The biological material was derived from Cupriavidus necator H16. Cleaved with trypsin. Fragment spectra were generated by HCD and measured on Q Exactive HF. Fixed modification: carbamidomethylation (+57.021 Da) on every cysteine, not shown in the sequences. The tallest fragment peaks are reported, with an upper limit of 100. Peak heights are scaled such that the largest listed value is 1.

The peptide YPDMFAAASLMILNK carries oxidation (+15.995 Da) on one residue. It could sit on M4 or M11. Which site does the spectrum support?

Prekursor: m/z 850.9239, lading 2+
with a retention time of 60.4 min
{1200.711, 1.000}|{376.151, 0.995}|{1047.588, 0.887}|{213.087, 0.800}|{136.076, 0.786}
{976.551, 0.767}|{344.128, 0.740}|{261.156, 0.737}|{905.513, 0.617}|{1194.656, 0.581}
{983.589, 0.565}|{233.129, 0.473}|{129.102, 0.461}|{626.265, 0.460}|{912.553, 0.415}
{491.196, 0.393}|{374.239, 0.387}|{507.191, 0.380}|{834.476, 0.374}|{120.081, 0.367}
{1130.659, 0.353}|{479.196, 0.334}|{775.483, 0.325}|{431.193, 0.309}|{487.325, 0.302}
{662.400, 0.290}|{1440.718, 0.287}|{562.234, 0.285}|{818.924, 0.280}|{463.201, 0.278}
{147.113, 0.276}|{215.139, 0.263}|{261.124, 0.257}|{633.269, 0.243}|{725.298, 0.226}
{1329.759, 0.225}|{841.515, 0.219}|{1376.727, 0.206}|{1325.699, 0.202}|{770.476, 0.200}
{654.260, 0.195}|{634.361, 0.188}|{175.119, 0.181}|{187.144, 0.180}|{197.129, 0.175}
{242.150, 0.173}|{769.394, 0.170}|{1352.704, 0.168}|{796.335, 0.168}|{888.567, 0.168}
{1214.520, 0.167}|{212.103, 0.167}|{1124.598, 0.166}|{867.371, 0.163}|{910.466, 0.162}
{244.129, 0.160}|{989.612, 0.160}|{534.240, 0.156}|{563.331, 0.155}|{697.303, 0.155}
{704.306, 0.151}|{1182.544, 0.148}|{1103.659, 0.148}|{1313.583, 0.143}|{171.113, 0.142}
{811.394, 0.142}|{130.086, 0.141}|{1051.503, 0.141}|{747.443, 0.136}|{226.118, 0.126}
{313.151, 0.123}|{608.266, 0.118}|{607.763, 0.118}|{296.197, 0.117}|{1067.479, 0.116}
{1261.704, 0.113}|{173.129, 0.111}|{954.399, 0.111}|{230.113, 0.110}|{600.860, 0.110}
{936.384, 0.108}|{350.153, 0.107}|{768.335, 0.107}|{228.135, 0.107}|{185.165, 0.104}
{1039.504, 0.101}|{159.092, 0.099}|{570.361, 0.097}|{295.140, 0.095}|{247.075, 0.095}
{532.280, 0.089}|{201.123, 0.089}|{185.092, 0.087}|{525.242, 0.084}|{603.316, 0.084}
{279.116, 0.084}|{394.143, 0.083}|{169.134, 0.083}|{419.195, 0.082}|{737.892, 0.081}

The modification is on M11: YPDMFAAASLM[+15.9949]ILNK. Agreement with y8 at 905.513, y9 at 976.551 and y10 at 1047.588 is found for M11 but not for M4.

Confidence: 0.99
Peak annotations: immonium F = 120.081 | y1-H2O = 129.102 | y1-NH3 = 130.086 | immonium Y = 136.076 | y1 = 147.113 | SL-CO internal = 173.129 | PD-CO internal = 185.092 | SL internal = 201.123 | AAS-H2O internal = 212.103 | PD internal = 213.087 | LN internal = 228.135 | AAS internal = 230.113 | a2 = 233.129 | y2-NH3 = 244.129 | DM internal = 247.075 | b2 = 261.124 | y2 = 261.156 | MF internal = 279.116 | PDM internal = 344.128 | MFA internal = 350.153 | y3 = 374.239 | b3 = 376.151 | DMF internal = 394.143 | ASLM[+15.9949] internal = 419.195 | a4 = 479.196 | y4 = 487.325 | PDMF internal = 491.196 | b4 = 507.191 | PDMFA internal = 562.234 | y5-CH4SO = 570.361 | a5 = 626.265 | PDMFAA internal = 633.269 | y5 = 634.361 | b5 = 654.260 | a6 = 697.303 | b6 = 725.298 | y6 = 747.443 | a7 = 768.335 | y14++ = 769.394 | y7-CH4SO = 770.476 | b7 = 796.335 | precursor-CH4SO++ = 818.924 | y7 = 834.476 | y8-CH4SO = 841.515 | b8 = 867.371 | y8 = 905.513 | y9-CH4SO = 912.553 | b9 = 954.399 | y9 = 976.551 | y10-CH4SO = 983.589 | y10 = 1047.588 | b10 = 1067.479 | y11-CH4SO = 1130.659 | y11 = 1194.656 | b11 = 1214.520 | y12-CH4SO = 1261.704 | y12 = 1325.699 | y13-CH4SO = 1376.727